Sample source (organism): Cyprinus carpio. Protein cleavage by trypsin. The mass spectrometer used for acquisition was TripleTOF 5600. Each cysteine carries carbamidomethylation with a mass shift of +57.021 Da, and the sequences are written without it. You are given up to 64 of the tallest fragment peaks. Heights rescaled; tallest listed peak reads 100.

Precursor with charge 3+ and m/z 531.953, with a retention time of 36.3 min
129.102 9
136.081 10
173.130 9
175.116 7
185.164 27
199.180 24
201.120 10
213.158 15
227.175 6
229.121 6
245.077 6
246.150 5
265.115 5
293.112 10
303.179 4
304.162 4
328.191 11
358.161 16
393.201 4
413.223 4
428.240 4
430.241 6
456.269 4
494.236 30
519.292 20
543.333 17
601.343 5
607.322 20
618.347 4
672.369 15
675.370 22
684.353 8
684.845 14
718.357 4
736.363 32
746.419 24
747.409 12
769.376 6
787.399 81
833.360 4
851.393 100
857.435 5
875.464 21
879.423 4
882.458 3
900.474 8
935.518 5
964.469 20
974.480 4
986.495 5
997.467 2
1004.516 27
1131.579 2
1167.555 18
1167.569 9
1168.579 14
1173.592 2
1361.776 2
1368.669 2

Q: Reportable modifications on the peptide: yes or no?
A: None to report.

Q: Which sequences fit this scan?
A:
1. LISLYEEAGVSKER - very strong, 99%

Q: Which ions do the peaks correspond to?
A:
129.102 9 unassigned
136.081 10 unassigned
173.130 9 unassigned
175.116 7 y1
185.164 27 unassigned
199.180 24 a2
201.120 10 unassigned
213.158 15 unassigned
227.175 6 b2
229.121 6 unassigned
245.077 6 unassigned
246.150 5 unassigned
265.115 5 unassigned
293.112 10 unassigned
303.179 4 unassigned
304.162 4 y2
328.191 11 unassigned
358.161 16 unassigned
393.201 4 unassigned
413.223 4 unassigned
428.240 4 unassigned
430.241 6 unassigned
456.269 4 unassigned
494.236 30 y9-NH3++
519.292 20 y4
543.333 17 unassigned
601.343 5 unassigned
607.322 20 unassigned
618.347 4 y5
672.369 15 unassigned
675.370 22 y6
684.353 8 y12++
684.845 14 unassigned
718.357 4 unassigned
736.363 32 unassigned
746.419 24 y7
747.409 12 unassigned
769.376 6 unassigned
787.399 81 unassigned
833.360 4 unassigned
851.393 100 unassigned
857.435 5 y8-H2O
875.464 21 y8
879.423 4 unassigned
882.458 3 unassigned
900.474 8 unassigned
935.518 5 unassigned
964.469 20 unassigned
974.480 4 unassigned
986.495 5 y9-H2O
997.467 2 unassigned
1004.516 27 y9
1131.579 2 unassigned
1167.555 18 unassigned
1167.569 9 y10
1168.579 14 unassigned
1173.592 2 unassigned
1361.776 2 unassigned
1368.669 2 unassigned

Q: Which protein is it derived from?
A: Transaldolase (A0A8C2DHP3), residues 166 to 179; the same sequence is also encoded elsewhere (other genes: 4).

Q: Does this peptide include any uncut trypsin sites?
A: After K12; 1 in total.